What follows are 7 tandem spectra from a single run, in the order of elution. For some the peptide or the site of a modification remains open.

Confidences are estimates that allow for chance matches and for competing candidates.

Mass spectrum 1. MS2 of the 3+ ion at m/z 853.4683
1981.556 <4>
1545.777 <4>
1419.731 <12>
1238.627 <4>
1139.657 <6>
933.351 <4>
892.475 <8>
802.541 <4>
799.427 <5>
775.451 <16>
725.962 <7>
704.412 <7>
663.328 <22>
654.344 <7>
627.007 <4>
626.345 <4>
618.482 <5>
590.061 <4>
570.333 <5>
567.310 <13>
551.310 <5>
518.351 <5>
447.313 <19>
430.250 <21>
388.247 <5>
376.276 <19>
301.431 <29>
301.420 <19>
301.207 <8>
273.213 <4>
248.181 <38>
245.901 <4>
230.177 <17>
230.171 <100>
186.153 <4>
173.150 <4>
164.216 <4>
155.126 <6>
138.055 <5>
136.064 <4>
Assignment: [+229.1629]-AEHSAGK[+229.1629]PTAGTTDAGEAAK[+229.1629] with an M+1 precursor (firm)
Protein: MAP7 domain-containing protein 2 (Map7d2, A2AG50); Position in protein: 432-451
Fragment assignments:
1981.556 <4> = unassigned
1545.777 <4> = unassigned
1419.731 <12> = unassigned
1238.627 <4> = unassigned
1139.657 <6> = b7
933.351 <4> = unassigned
892.475 <8> = unassigned
802.541 <4> = unassigned
799.427 <5> = unassigned
775.451 <16> = y6
725.962 <7> = unassigned
704.412 <7> = y5
663.328 <22> = unassigned
654.344 <7> = b4
627.007 <4> = unassigned
626.345 <4> = a4
618.482 <5> = unassigned
590.061 <4> = unassigned
570.333 <5> = b7(2+)
567.310 <13> = b3
551.310 <5> = unassigned
518.351 <5> = y3
447.313 <19> = y2
430.250 <21> = b2
388.247 <5> = unassigned
376.276 <19> = y1
301.431 <29> = unassigned
301.420 <19> = unassigned
301.207 <8> = b1
273.213 <4> = a1
248.181 <38> = unassigned
245.901 <4> = unassigned
230.177 <17> = unassigned
230.171 <100> = whole tag
186.153 <4> = unassigned
173.150 <4> = unassigned
164.216 <4> = unassigned
155.126 <6> = unassigned
138.055 <5> = unassigned
136.064 <4> = unassigned

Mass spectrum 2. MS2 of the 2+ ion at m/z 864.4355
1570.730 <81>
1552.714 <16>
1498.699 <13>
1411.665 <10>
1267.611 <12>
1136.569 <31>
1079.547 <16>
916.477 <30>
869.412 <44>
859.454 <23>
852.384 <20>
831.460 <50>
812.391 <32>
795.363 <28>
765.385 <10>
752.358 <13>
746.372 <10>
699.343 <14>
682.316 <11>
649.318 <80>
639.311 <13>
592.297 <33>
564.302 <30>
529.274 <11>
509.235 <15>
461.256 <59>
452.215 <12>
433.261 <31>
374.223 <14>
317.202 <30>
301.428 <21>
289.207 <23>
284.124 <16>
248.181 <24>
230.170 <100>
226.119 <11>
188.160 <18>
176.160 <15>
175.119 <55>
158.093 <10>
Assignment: [+229.1629]-SGSMGPIGP[+15.9949]P[+15.9949]GPAGER (fair)
Fragment assignments:
1570.730 <81> = unassigned
1552.714 <16> = unassigned
1498.699 <13> = unassigned
1411.665 <10> = y15
1267.611 <12> = y13
1136.569 <31> = y12
1079.547 <16> = y11
916.477 <30> = b8
869.412 <44> = y9
859.454 <23> = b7
852.384 <20> = y9-17
831.460 <50> = a7
812.391 <32> = y8
795.363 <28> = y8-17
765.385 <10> = unassigned
752.358 <13> = unassigned
746.372 <10> = b6
699.343 <14> = y7
682.316 <11> = y7-17
649.318 <80> = b5
639.311 <13> = unassigned
592.297 <33> = b4
564.302 <30> = a4
529.274 <11> = y5
509.235 <15> = internal P[+15.9949]P[+15.9949]GPAG
461.256 <59> = b3
452.215 <12> = internal P[+15.9949]P[+15.9949]GPA
433.261 <31> = a3
374.223 <14> = b2
317.202 <30> = b1
301.428 <21> = unassigned
289.207 <23> = a1
284.124 <16> = internal GP[+15.9949]P[+15.9949]
248.181 <24> = unassigned
230.170 <100> = whole tag
226.119 <11> = internal GPA
188.160 <18> = unassigned
176.160 <15> = unassigned
175.119 <55> = y1
158.093 <10> = y1-17

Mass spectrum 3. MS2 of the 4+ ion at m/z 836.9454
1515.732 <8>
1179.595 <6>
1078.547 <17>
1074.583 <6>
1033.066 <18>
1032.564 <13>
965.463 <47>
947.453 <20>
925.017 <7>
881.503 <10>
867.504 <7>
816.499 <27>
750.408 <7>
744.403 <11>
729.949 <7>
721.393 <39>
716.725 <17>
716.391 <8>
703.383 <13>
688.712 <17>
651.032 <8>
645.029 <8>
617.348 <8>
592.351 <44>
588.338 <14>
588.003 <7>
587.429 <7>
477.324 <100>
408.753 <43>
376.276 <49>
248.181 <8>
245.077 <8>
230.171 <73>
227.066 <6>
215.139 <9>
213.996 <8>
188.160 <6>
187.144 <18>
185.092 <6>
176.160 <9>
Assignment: [+229.1629]-K[+229.1629]NDGVK[+229.1629]ESSESTNTTIEDEDTK[+229.1629] with an M+1 precursor (firm)
Protein: Calcium/calmodulin-dependent protein kinase type II subunit alpha (Camk2a, P11798); Position in protein: 323-344
Fragment assignments:
1515.732 <8> = unassigned
1179.595 <6> = y8
1078.547 <17> = y7
1074.583 <6> = b14-17(2+)
1033.066 <18> = b13(2+) iso1
1032.564 <13> = b13(2+)
965.463 <47> = y6
947.453 <20> = y6-18
925.017 <7> = b11(2+)
881.503 <10> = b10(2+)
867.504 <7> = unassigned
816.499 <27> = b3
750.408 <7> = unassigned
744.403 <11> = unassigned
729.949 <7> = b7(2+)
721.393 <39> = y4
716.725 <17> = unassigned
716.391 <8> = unassigned
703.383 <13> = y4-18
688.712 <17> = b13(3+)
651.032 <8> = unassigned
645.029 <8> = unassigned
617.348 <8> = unassigned
592.351 <44> = y3
588.338 <14> = b10(3+) iso1
588.003 <7> = b10(3+)
587.429 <7> = b1
477.324 <100> = y2
408.753 <43> = b3(2+)
376.276 <49> = y1
248.181 <8> = unassigned
245.077 <8> = internal ED
230.171 <73> = whole tag
227.066 <6> = internal ED-18
215.139 <9> = internal TI
213.996 <8> = unassigned
188.160 <6> = unassigned
187.144 <18> = internal TI-28
185.092 <6> = unassigned
176.160 <9> = unassigned

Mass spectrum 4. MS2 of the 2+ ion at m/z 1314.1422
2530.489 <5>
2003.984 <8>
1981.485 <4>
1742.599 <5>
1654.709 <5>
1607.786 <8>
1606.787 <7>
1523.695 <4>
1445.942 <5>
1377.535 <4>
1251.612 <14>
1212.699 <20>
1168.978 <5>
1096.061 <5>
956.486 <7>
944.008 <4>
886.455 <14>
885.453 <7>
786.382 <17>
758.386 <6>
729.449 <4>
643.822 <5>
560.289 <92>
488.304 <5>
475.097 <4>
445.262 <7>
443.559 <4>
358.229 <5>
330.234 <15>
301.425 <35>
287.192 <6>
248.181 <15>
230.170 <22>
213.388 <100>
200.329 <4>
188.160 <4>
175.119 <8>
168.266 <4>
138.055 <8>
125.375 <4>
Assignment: [+229.1629]-GASDPEVAPWAP[+15.9949]GGAAGMAGAGAGAGAR with an M+2 precursor (fair); else [+229.1629]-GASDPEVAPWAPGGAAGM[+15.9949]AGAGAGAGAR with an M+2 precursor (speculative)
Fragment assignments under the best match:
2530.489 <5> = unassigned
2003.984 <8> = unassigned
1981.485 <4> = unassigned
1742.599 <5> = unassigned
1654.709 <5> = unassigned
1607.786 <8> = unassigned
1606.787 <7> = unassigned
1523.695 <4> = unassigned
1445.942 <5> = unassigned
1377.535 <4> = unassigned
1251.612 <14> = unassigned
1212.699 <20> = unassigned
1168.978 <5> = unassigned
1096.061 <5> = unassigned
956.486 <7> = b8
944.008 <4> = unassigned
886.455 <14> = b7 iso1
885.453 <7> = b7
786.382 <17> = b6
758.386 <6> = y10
729.449 <4> = unassigned
643.822 <5> = unassigned
560.289 <92> = b4
488.304 <5> = unassigned
475.097 <4> = unassigned
445.262 <7> = b3
443.559 <4> = unassigned
358.229 <5> = b2
330.234 <15> = a2
301.425 <35> = unassigned
287.192 <6> = b1
248.181 <15> = unassigned
230.170 <22> = whole tag
213.388 <100> = unassigned
200.329 <4> = unassigned
188.160 <4> = unassigned
175.119 <8> = y1
168.266 <4> = unassigned
138.055 <8> = unassigned
125.375 <4> = unassigned

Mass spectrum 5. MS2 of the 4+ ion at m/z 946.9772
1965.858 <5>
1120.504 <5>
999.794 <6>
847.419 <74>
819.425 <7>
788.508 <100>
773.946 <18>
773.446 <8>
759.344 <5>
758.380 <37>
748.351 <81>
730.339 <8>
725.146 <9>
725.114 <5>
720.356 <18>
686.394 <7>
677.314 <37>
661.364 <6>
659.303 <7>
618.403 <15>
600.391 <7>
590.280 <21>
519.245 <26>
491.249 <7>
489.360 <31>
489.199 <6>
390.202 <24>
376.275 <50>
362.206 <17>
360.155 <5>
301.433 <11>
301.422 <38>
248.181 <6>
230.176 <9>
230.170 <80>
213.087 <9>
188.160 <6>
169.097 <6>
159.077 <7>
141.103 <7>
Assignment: [+229.1629]-C[+57.0215]EASAVPAPDFEWYRDDTRINSAN[+0.9840]GLEIK[+229.1629] with an M+1 precursor (good)
Protein: Limbic system-associated membrane protein (Lsamp, Q8BLK3); Position in protein: 239-267
Fragment assignments:
1965.858 <5> = unassigned
1120.504 <5> = unassigned
999.794 <6> = unassigned
847.419 <74> = b6
819.425 <7> = a6
788.508 <100> = y5
773.946 <18> = y12(2+) iso1
773.446 <8> = y12(2+)
759.344 <5> = unassigned
758.380 <37> = unassigned
748.351 <81> = b5
730.339 <8> = b5-18
725.146 <9> = unassigned
725.114 <5> = unassigned
720.356 <18> = a5
686.394 <7> = unassigned
677.314 <37> = b4
661.364 <6> = unassigned
659.303 <7> = b4-18
618.403 <15> = y3
600.391 <7> = y3-18
590.280 <21> = b3
519.245 <26> = b2
491.249 <7> = a2
489.360 <31> = y2
489.199 <6> = internal PDFE
390.202 <24> = b1
376.275 <50> = y1
362.206 <17> = a1
360.155 <5> = internal PDF
301.433 <11> = unassigned
301.422 <38> = unassigned
248.181 <6> = unassigned
230.176 <9> = unassigned
230.170 <80> = whole tag
213.087 <9> = internal PD
188.160 <6> = unassigned
169.097 <6> = internal PA
159.077 <7> = internal AS
141.103 <7> = internal PA-28

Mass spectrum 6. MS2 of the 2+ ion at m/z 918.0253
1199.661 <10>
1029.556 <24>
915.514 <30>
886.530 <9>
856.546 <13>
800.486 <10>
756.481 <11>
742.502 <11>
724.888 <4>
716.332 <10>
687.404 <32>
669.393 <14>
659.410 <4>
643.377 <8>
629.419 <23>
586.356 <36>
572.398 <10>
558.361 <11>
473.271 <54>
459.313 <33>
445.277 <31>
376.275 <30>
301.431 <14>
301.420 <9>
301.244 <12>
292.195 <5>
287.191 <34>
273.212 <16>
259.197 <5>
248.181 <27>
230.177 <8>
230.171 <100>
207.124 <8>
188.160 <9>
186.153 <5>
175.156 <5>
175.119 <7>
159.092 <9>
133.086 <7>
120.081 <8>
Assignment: [+229.1629]-GWLTIN[+0.9840]NIGIM[+15.9949]K[+229.1629] (good)
Error: -3.7 ppm; Protein: Dynamin-1 (Dnm1, P39053); Position in protein: 524-535
Fragment assignments:
1199.661 <10> = b9
1029.556 <24> = b7
915.514 <30> = b6
886.530 <9> = unassigned
856.546 <13> = y6-64
800.486 <10> = b5
756.481 <11> = unassigned
742.502 <11> = y5-64
724.888 <4> = unassigned
716.332 <10> = unassigned
687.404 <32> = b4
669.393 <14> = b4-18
659.410 <4> = a4
643.377 <8> = unassigned
629.419 <23> = y4-64
586.356 <36> = b3
572.398 <10> = y3-64
558.361 <11> = a3
473.271 <54> = b2
459.313 <33> = y2-64
445.277 <31> = a2
376.275 <30> = y1
301.431 <14> = unassigned
301.420 <9> = unassigned
301.244 <12> = unassigned
292.195 <5> = unassigned
287.191 <34> = b1
273.212 <16> = unassigned
259.197 <5> = a1
248.181 <27> = unassigned
230.177 <8> = unassigned
230.171 <100> = whole tag
207.124 <8> = unassigned
188.160 <9> = unassigned
186.153 <5> = unassigned
175.156 <5> = unassigned
175.119 <7> = unassigned
159.092 <9> = Imm-W
133.086 <7> = unassigned
120.081 <8> = unassigned

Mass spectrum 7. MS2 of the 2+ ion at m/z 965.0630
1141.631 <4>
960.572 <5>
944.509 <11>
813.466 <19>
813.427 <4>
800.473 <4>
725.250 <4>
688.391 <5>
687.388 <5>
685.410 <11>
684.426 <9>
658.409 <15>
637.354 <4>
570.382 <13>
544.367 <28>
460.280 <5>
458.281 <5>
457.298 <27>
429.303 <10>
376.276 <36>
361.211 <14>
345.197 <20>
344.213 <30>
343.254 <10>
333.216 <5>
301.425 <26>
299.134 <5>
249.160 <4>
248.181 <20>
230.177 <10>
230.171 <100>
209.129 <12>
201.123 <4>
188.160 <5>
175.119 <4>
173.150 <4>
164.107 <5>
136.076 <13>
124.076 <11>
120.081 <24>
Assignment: [+229.1629]-NLIN[+0.9840]QMLTINPAK[+229.1629] (tentative); else [+229.1629]-NLINQ[+0.9840]MLTINPAK[+229.1629] (tentative)
Fragment assignments under the best match:
1141.631 <4> = unassigned
960.572 <5> = unassigned
944.509 <11> = b6
813.466 <19> = b5
813.427 <4> = unassigned
800.473 <4> = unassigned
725.250 <4> = unassigned
688.391 <5> = unassigned
687.388 <5> = unassigned
685.410 <11> = b4
684.426 <9> = unassigned
658.409 <15> = y4
637.354 <4> = unassigned
570.382 <13> = b3
544.367 <28> = y3
460.280 <5> = unassigned
458.281 <5> = unassigned
457.298 <27> = b2
429.303 <10> = a2
376.276 <36> = y1
361.211 <14> = unassigned
345.197 <20> = unassigned
344.213 <30> = b1
343.254 <10> = unassigned
333.216 <5> = unassigned
301.425 <26> = unassigned
299.134 <5> = unassigned
249.160 <4> = unassigned
248.181 <20> = unassigned
230.177 <10> = unassigned
230.171 <100> = whole tag
209.129 <12> = unassigned
201.123 <4> = unassigned
188.160 <5> = unassigned
175.119 <4> = unassigned
173.150 <4> = unassigned
164.107 <5> = unassigned
136.076 <13> = unassigned
124.076 <11> = unassigned
120.081 <24> = unassigned

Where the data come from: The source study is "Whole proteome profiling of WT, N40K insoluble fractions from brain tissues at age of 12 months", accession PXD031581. The sample under study is from Mus musculus. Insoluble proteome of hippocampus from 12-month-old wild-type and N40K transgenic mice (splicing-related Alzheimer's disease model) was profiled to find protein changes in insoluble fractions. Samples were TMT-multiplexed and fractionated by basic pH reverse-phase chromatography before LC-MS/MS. Sample conditions: run type: fraction series; material: hippocampus; time: 12 months of age; extract: RIPA-insoluble fraction (8 M urea, 2% SDS); tmt mix: wild type and N40K transgenic; fraction: 35. The digesting enzyme was trypsin. MS/MS on Q Exactive HF, fragmentation by HCD.